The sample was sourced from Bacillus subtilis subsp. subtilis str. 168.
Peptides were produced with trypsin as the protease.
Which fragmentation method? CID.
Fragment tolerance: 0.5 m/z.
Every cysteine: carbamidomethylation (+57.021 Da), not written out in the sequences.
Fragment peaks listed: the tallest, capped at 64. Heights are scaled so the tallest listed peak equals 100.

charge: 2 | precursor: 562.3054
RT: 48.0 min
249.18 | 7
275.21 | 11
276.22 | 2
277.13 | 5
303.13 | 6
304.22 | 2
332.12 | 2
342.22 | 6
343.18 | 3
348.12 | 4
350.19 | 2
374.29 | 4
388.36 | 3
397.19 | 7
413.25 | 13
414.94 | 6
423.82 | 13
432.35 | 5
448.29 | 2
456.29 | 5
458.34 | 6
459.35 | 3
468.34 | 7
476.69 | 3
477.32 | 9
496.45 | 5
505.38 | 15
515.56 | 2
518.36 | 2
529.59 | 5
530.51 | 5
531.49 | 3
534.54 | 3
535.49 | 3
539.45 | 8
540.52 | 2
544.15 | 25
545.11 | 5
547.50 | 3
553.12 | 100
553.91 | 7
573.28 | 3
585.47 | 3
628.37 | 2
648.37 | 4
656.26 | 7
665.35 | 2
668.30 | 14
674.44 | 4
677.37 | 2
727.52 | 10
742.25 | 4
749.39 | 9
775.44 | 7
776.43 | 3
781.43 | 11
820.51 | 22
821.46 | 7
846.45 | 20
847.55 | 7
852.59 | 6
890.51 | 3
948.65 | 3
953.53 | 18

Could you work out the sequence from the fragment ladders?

The precursor sits at m/z 562.3054 with charge 2+, so the neutral mass is 1122.596 Da.

Start at 19.018 (water plus a proton) and follow the y series from the C-terminus:
y? 397.19: +378.17 = a gap, not read here
y? 468.34: +71.15 = A
y? 539.45: +71.11 = A
y? 668.30: +128.85 = E
y? 781.43: +113.13 = L/I
y? 852.59: +71.16 = A
y? 953.53: +100.94 = T
From the last y ion to the whole peptide (MH+): 170.07 = a gap consistent with A + V, or G + L/I

b-ion series, N-terminus onward, starting at 1.007 (a proton):
b? 456.29: +455.28 = a gap, not read here
b? 585.47: +129.18 = E
b? 656.26: +70.79 = A
b? 727.52: +71.26 = A
b? 890.51: +162.99 = Y
From: last b ion; to: whole peptide (MH+ - H2O); difference: 215.08 = a gap consistent with K/Q + S, or N + T

Putting the steps together: [gap 170.07]TALEAAY[gap 215.08]. This is not a full sequence. Mass does not tell L from I, so L stands for either.

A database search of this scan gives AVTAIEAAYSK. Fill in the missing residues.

Gap 170.07 -> AV (170.106)
Gap 215.08 -> SK (215.127)
Total: 1122.592 Da calculated, 1122.596 Da from the precursor.

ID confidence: 0.99
Peak assignments: {"precursor-H2O^2": 553.12, "y_9": 953.53, "y_6": 668.30, "y_7": 781.43, "b_8": 727.52, "y_9^2": 477.32, "y_5": 539.45, "y_3": 397.19, "y_4": 468.34, "b_7": 656.26, "y_8": 852.59, "b_5": 456.29, "b_9": 890.51, "b_6": 585.47, "y_5 iso1": 540.52}